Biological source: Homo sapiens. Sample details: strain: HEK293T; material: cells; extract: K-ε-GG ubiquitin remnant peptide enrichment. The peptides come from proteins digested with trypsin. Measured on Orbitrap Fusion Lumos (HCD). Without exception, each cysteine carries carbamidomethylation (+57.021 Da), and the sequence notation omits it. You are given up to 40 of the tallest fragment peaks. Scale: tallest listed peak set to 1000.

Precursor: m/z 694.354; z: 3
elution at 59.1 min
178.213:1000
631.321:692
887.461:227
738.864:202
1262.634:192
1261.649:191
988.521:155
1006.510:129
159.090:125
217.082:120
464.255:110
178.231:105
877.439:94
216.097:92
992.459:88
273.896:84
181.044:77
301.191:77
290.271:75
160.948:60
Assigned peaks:
1006.510  y8
631.321  y11++ +PGT
738.864  y14++ +SGA
216.097  b3 +AGS
Proposed sequence: AGSLYLSGAPGTGK(+114.04)TACLSR
Probability: 0.60
Runners-up: another sequence or form - 0.40
Neutral mass: 2080.040 Da